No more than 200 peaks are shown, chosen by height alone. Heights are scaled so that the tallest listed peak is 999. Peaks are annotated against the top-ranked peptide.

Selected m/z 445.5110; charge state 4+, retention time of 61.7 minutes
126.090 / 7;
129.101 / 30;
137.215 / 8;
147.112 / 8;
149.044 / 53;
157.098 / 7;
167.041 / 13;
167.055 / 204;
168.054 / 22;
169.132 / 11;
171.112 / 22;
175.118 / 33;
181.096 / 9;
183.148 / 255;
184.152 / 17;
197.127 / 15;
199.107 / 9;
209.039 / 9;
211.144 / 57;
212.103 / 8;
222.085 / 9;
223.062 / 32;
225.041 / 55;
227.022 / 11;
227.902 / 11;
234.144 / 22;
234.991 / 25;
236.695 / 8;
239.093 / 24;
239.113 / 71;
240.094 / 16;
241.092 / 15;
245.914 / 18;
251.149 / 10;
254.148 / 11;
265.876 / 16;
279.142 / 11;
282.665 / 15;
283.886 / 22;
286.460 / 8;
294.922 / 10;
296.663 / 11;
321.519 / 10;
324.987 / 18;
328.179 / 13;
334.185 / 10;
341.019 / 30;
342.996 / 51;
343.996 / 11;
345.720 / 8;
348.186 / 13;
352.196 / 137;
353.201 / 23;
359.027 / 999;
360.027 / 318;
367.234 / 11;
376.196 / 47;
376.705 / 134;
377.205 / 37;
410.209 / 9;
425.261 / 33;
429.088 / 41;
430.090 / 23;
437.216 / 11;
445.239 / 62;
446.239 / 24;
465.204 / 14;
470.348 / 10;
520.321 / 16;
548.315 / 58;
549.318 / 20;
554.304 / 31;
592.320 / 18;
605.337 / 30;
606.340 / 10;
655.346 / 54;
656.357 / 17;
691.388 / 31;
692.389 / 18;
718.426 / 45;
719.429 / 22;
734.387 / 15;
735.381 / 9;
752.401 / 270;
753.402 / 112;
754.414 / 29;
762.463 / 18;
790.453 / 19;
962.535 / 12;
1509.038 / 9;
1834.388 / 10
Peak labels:
- 175.118: y1 +R
- 425.261: y3 +HL
- 554.304: y4 +E
- 655.346: y5 +T
- 328.179: y5 2+
- 752.401: y6 +P
- 376.705: y6 2+
- 962.535: y8 +PI
- 321.519: y8 3+
- 239.113: b2 +TH
- 352.196: b3 +L
- 548.315: b5 +PV
- 718.426: b7 +IG
- 734.387: y6-H2O
- 735.381: y6-NH3
- 334.185: b3-H2O
- 520.321: a5
- 254.148: int. GVP
- 367.234: int. PVIG
- 465.204: int. PTEH
- 353.201: b3 isotope
- 377.205: y6 2+ isotope
- 549.318: b5 isotope
- 719.429: b7 isotope
- 753.402: y6 isotope
Shortlist: {"THLPVIGVPIPTEHLR": "confident, 99%"}
Error: -3.0 ppm
Explained intensity: 29%
Bonds covered: 10 of 15
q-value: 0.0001
Protein match: N5-carboxyaminoimidazole ribonucleotide mutase (purE, A0A0K2GI72)
Residues whose order the peaks leave open: T1-H2, P4-V5, I6-G7, P9-I10, H14-L15

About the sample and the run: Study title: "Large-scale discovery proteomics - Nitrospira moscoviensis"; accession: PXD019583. Sample species: Nitrospira moscoviensis. Sample conditions: run type: fraction series; strain: M-1; genome: NZ_CP011801.1; material: cells; medium: NOB mineral salts medium with nitrite; setting: membrane bioreactor, steady state; extract: soluble protein fraction, high pH reversed-phase fractionated; fraction: high pH fraction 7. enzyme=trypsin. What were the spectra measured on? Q Exactive.